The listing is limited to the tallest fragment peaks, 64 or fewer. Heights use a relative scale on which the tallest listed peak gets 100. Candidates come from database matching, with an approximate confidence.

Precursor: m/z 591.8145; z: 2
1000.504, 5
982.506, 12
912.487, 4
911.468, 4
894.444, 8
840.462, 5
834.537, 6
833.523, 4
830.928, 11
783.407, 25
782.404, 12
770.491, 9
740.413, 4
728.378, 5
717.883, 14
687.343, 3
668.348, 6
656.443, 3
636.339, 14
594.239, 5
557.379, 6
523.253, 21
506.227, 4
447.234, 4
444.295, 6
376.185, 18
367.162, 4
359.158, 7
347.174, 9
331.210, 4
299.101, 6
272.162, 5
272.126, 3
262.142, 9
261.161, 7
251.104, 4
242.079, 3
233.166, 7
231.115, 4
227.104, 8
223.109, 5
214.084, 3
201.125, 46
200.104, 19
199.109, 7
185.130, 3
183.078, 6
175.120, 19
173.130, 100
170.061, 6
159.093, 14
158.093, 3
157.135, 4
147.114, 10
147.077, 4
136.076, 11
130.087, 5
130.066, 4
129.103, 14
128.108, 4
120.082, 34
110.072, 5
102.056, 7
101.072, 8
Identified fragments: imm Q (101.072), imm F (120.082), y1-H2O (129.103), y1-NH3 (130.087), y1 (147.114), int. LA-CO (157.135), a2 (173.130), int. LA (185.130), int. AQ (200.104), b2 (201.125), int. FL-CO (233.166), int. FL (261.161), y2 (262.142), b3 (272.162), int. AQF (347.174), y3-NH3 (359.158), y3 (376.185), y7-H2O^2+ (447.234), y4-NH3 (506.227), y4 (523.253), y5 (636.339), y6 (783.407), y7-NH3 (894.444), y7 (911.468), y8 (982.506)
Call: SLAQFLFNDK
Match probability: 99%
Alternative assignments: nothing close
Modified residues: none | Monoisotopic mass: 1181.6081 Da | Mass error: +5.4 ppm | Bond coverage: 8 of 9 | Measured neutral mass: 1181.614 Da

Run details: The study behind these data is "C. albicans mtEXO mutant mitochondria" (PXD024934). Taxon: Candida albicans. Experimental condition: material: isolated mitochondria; extract: FASP trypsin digest. The protein sample was treated with trypsin for digestion. For these measurements the instrument was LTQ Orbitrap Elite and fragmentation was done by HCD.